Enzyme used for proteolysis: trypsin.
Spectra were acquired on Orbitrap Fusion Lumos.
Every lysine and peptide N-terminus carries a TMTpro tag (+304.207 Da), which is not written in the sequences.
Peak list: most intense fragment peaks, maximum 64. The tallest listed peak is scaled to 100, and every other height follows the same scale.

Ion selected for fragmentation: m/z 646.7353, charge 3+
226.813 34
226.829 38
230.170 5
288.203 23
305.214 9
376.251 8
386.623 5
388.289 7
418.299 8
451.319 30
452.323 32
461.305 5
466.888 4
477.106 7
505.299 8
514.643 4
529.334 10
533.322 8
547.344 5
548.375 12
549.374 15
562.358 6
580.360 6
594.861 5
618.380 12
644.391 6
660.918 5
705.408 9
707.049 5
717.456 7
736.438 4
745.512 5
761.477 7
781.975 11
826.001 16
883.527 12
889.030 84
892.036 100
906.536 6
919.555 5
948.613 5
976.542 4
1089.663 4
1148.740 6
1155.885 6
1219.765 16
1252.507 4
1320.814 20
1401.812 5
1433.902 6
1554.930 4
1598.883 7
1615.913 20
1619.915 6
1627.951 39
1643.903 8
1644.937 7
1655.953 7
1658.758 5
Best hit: AEITASLVKELR
How sure: very high, 99%
Close rivals: -
PTMs: only the fixed ones; Formula: C74[13C]14H154N18[15N]4O25; Calculated monoisotopic mass: 1937.1807 Da; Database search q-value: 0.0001; Precursor neutral mass: 1937.184 Da; Order not shown by the fragments: S6-L7, L11-R12
Ions assigned:
226.813 34 ?
226.829 38 ?
230.170 5 ?
288.203 23 y2
305.214 9 whole tag
376.251 8 b1
386.623 5 ?
388.289 7 ?
418.299 8 ?
451.319 30 ?
452.323 32 ?
461.305 5 ?
466.888 4 ?
477.106 7 ?
505.299 8 b2
514.643 4 ?
529.334 10 ?
533.322 8 ?
547.344 5 ?
548.375 12 ?
549.374 15 ?
562.358 6 ?
580.360 6 ?
594.861 5 ?
618.380 12 b3
644.391 6 ?
660.918 5 y9^2+
705.408 9 ?
707.049 5 ?
717.456 7 y10^2+
736.438 4 ?
745.512 5 ?
761.477 7 b9^2+
781.975 11 y11^2+
826.001 16 b10^2+
883.527 12 ?
889.030 84 ?
892.036 100 ?
906.536 6 ?
919.555 5 ?
948.613 5 y5
976.542 4 ?
1089.663 4 b8
1148.740 6 y7
1155.885 6 ?
1219.765 16 y8
1252.507 4 ?
1320.814 20 y9
1401.812 5 ?
1433.902 6 y10
1554.930 4 ?
1598.883 7 ?
1615.913 20 ?
1619.915 6 ?
1627.951 39 ?
1643.903 8 ?
1644.937 7 ?
1655.953 7 ?
1658.758 5 ?